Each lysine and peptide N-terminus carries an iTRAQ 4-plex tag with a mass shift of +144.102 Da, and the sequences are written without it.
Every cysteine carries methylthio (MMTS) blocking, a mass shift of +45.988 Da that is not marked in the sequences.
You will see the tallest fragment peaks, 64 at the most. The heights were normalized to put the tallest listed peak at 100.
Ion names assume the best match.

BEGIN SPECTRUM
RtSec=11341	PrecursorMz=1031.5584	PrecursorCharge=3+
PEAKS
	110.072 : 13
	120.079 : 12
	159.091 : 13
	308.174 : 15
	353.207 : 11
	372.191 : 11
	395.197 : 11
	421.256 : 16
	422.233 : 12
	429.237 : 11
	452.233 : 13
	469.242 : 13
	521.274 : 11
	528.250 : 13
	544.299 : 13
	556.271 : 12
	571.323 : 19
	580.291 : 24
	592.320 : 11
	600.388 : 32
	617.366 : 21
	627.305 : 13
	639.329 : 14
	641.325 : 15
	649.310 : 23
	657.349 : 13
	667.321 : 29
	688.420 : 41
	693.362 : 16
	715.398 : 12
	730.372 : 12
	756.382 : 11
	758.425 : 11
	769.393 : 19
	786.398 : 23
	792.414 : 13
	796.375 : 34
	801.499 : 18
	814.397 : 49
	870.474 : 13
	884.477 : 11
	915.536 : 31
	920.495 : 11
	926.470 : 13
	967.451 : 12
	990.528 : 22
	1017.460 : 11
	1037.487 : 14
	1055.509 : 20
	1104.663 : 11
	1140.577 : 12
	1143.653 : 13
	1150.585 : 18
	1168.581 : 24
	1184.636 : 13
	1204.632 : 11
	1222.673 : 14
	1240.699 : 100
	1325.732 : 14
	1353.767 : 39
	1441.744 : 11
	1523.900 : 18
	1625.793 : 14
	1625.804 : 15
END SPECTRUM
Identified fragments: 600.388 y(6), 915.536 y(9) +SID, 1143.653 y(11) +ID, 1240.699 y(12) +P, 1353.767 y(13) +L, 1523.900 y(15) +GI, 452.233 b(3) +GSY, 580.291 b(4) +Q, 667.321 b(5) +S, 814.397 b(6) +F, 1055.509 b(9) +PGS, 1168.581 b(10) +L, 1222.673 y(12)-H2O, 649.310 b(5)-H2O, 796.375 b(6)-H2O, 1037.487 b(9)-H2O, 1150.585 b(10)-H2O, 639.329 a(5), 786.398 a(6), 429.237 int. IDSI, 641.325 int. PIDSID, 120.079 immonium F, 159.091 immonium W
Matches: {"GSYQSFPGSLWSQGILPIDSIDLLAAGR": 0.90}
Mods: only the fixed ones
Chemical formula: C138[13C]3H218N35[15N]O42
Explained intensity: 50%
Bond coverage: 12 of 27
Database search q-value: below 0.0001
Taxon: Acidithiobacillus ferrooxidans
Stretches of unproven order: G1-Y3, P7-S9, W11-Q13, G14-I15, I18-D19, S20-D22, L23-R28

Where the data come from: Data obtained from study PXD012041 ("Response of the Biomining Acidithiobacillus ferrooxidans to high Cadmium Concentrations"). Species: Acidithiobacillus ferrooxidans ATCC 53993. Sample conditions: strain: ATCC 53993; material: cells; itraq mix: control (114), adapted to 100 mM CdSO4 (115), 60 min shock in 75 mM CdSO4 (116). Peptides were generated by digestion with trypsin. Acquired on TripleTOF 5600.